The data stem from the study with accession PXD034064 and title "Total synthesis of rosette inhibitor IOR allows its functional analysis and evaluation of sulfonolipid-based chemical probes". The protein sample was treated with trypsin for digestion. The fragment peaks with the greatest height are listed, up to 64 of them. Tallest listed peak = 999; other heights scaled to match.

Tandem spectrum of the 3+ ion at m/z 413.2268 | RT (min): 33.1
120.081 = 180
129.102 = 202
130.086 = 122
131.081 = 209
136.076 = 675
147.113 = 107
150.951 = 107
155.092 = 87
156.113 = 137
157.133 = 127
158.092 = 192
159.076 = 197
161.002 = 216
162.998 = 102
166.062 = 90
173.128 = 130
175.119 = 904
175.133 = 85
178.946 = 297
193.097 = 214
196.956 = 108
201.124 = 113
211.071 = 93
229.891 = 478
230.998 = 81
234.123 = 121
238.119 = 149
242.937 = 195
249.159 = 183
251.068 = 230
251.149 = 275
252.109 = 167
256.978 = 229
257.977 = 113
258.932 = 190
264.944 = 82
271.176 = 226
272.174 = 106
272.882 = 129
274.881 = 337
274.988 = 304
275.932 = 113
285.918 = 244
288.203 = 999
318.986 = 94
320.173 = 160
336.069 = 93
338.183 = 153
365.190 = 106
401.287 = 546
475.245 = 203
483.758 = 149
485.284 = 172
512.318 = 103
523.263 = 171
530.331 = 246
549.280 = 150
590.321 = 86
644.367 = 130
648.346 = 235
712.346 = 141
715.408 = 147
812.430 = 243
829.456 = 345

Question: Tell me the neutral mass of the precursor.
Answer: From (m/z − 1.00728) × 3 we get 1236.659 Da.

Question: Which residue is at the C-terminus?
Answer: R = arginine.

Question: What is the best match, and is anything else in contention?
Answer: ASLHNANEILR, 99%

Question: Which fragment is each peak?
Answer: 175.119 y_1 | 288.203 y_2 | 401.287 y_3 | 530.331 y_4 | 644.367 y_5 | 715.408 y_6 | 829.456 y_7 | 483.758 y_8++ | 159.076 b_2 | 523.263 b_5 | 158.092 y_1-NH3 | 271.176 y_2-NH3 | 512.318 y_4-H2O | 812.430 y_7-NH3 | 475.245 y_8-NH3++ | 131.081 a_2 | 320.173 SLH-H2O internal | 338.183 SLH internal | 365.190 LHN internal